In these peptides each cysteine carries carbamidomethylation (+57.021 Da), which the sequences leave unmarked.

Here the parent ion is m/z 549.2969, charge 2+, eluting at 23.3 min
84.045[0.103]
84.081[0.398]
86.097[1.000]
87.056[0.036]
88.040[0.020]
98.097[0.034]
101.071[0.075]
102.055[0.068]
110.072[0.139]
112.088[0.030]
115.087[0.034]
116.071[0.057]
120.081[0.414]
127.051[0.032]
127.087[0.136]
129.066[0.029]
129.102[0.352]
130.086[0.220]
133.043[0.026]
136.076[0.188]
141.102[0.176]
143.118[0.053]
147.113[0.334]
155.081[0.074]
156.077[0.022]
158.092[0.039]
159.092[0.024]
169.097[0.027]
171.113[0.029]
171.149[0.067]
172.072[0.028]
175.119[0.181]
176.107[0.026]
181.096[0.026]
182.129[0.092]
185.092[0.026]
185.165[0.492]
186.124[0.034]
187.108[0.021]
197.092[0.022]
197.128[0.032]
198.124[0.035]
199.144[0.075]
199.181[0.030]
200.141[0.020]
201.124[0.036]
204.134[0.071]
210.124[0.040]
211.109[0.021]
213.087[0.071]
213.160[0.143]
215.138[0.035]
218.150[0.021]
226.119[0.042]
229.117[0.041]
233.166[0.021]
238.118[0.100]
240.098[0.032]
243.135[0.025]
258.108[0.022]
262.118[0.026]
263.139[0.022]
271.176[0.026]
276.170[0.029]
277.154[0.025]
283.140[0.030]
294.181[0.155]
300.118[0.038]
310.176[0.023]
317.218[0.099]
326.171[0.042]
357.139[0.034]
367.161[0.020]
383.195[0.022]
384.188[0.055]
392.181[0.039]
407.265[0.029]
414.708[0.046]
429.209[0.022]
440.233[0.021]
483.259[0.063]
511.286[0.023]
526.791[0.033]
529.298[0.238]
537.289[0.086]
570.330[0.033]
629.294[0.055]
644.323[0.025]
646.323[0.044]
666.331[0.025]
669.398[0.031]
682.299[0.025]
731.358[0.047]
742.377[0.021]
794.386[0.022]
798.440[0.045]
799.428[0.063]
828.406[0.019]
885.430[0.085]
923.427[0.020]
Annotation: 84.081: imm(K-17); 86.097: imm(L/I); 88.040: imm(D); 129.102: y_1-18; 130.086: y_1-17; 147.113: y_1; 185.165: a_2; 186.124: y_2-18; 187.108: y_2-17; 204.134: y_2; 213.160: b_2; 300.118: int(PSD); 317.218: y_3; 326.171: int(PDL); 357.139: int(GPSD); 383.195: int(PDLG); 414.708: y_8(2+); 511.286: y_5-18; 529.298: y_5; 644.323: y_6; 731.358: y_7; 828.406: y_8; 885.430: y_9
Hits:
- VLGPSDPDLGK, firm
Share of listed intensity explained: 48% | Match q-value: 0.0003

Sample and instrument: Digest: trypsin. Peptides were fragmented with HCD.